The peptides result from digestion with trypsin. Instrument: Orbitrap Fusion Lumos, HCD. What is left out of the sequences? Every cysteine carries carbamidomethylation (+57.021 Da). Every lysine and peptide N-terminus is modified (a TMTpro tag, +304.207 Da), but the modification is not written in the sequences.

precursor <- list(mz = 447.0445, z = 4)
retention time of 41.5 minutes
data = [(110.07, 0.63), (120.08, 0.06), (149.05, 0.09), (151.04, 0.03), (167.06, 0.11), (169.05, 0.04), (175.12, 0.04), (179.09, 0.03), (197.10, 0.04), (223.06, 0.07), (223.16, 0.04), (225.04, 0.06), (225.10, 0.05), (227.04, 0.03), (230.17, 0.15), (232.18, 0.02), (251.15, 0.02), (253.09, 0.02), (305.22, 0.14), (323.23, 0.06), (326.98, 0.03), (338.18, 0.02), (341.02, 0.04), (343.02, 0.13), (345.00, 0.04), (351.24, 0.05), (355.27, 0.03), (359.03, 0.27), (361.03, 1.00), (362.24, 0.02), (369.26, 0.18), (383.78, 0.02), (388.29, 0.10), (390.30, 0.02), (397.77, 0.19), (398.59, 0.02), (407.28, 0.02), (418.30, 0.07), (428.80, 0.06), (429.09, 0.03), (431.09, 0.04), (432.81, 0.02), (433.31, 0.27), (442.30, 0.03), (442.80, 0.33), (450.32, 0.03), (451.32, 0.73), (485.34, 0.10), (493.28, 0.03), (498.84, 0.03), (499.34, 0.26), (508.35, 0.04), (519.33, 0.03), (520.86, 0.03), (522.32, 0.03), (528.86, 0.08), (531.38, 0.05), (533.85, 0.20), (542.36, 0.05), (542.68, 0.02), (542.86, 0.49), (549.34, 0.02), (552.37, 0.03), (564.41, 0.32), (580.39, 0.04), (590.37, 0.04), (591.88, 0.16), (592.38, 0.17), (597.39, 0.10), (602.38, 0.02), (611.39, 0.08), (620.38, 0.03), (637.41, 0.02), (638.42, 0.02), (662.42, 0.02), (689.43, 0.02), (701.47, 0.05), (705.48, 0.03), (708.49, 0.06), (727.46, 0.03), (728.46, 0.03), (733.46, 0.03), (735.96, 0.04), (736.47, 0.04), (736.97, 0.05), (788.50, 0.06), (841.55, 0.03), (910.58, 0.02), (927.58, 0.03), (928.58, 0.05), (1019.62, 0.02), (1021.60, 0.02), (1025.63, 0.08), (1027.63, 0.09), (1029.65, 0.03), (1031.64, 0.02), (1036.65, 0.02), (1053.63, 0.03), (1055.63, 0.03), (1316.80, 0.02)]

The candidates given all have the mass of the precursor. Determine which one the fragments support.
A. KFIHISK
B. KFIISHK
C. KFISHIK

Option C, KFISHIK. b and y ion matches: 5 for A, 5 for B and 10 for C.

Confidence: very strong
Matched peaks:
451.32	y1
564.41	y2
701.47	y3
351.24	y3^2+
788.50	y4
369.26	b1^2+
442.80	b2^2+
499.34	b3^2+
542.86	b4^2+
611.39	b5^2+
433.31	y1-H2O
533.85	b4-H2O^2+
602.38	b5-H2O^2+
338.18	int ISH
110.07	imm H
120.08	imm F
305.22	whole tag